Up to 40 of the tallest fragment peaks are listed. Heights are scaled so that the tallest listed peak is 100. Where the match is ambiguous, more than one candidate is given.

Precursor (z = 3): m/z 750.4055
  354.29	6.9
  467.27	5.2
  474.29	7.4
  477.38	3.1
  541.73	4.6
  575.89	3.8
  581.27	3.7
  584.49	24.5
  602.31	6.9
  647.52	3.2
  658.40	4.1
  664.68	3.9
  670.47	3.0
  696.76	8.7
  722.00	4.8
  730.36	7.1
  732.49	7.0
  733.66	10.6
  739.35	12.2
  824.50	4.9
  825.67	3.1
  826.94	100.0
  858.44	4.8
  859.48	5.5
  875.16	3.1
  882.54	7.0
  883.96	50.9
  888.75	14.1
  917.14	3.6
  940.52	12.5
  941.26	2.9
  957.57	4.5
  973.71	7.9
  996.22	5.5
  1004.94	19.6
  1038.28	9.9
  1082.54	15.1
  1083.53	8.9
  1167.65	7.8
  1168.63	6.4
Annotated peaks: [(474.29, "y4+"), (602.31, "y5+"), (730.36, "y6+"), (858.44, "y7+"), (957.57, "y8+"), (1167.65, "y10+"), (584.49, "y10++"), (733.66, "y13++"), (883.96, "y16++"), (882.54, "b8+"), (477.38, "b9++"), (1082.54, "b10+"), (541.73, "b10++"), (696.76, "b13++"), (824.50, "b15++"), (888.75, "b16++"), (917.14, "b17++"), (973.71, "b18++"), (1038.28, "b19++"), (467.27, "b4-NH3+"), (581.27, "b11-H2O++"), (940.52, "y17++ or y8-NH3+"), (1083.53, "b10+ M+1"), (1168.63, "y10+ M+1")]
Match: NRVNELGVAEPIVQQQGLER [0.99]
PTMs: none; Mass error: +1.0 ppm; Bond coverage: 13 of 19; Measured neutral mass: 2248.195 Da; Order not fixed by the main ion series: N1-N4, E5-G7, P11-I12

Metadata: Species listed for the study: Bathymodiolus thermophilus and Bathymodiolus azoricus. Conditions of this sample: material: gill tissue. Enzyme used for proteolysis: trypsin. Fragment masses are of low resolution, good to about 0.5 m/z.